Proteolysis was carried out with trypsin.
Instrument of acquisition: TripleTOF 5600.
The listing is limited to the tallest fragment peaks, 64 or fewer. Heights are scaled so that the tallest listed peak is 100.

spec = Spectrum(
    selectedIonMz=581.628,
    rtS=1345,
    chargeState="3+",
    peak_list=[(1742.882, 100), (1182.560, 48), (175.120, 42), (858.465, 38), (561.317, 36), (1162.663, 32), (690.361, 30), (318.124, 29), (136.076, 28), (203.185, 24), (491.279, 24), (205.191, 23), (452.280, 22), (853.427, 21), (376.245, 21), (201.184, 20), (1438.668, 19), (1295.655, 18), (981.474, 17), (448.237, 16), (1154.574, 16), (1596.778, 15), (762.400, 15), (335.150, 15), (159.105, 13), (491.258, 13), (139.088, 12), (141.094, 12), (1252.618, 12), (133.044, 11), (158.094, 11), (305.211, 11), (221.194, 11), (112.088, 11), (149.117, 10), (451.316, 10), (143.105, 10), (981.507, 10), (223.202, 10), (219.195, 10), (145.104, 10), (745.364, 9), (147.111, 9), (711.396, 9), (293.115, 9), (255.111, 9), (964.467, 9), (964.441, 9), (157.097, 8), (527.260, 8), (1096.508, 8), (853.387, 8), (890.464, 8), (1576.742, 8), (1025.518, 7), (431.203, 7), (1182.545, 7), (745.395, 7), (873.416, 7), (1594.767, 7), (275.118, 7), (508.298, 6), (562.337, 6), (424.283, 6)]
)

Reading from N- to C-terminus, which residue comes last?
Arginine, written R.

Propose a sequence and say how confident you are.
1. (itraq8)-ADRDQYELLC(cam)R	firm, 99%

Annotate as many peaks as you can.
1742.882: precursor; 1182.560: b7; 175.120: y1; 561.317: y4; 690.361: y5; 318.124: y2-17; 136.076: immonium Y; 491.279: b2; 853.427: y6; 376.245: b1; 1295.655: b8; 981.474: y7; 448.237: y3; 1154.574: a7; 762.400: b4; 335.150: y2; 1252.618: y9; 133.044: immonium C(cam); 158.094: y1-17; 305.211: intact tag; 112.088: immonium R-17; 745.364: b4-17; 293.115: YE internal; 964.467: y7-17; 527.260: b6^2; 1096.508: y8; 890.464: b5; 431.203: y3-17

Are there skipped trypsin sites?
1 altogether: after R3.

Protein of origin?
Serotransferrin (TF, A0ABI7XZV6), residues 242 to 252.

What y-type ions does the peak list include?
y1, y2, y3, y4, y5, y6, y7, y8 and y9.

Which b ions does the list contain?
b1, b2, b4, b5, b6, b7 and b8.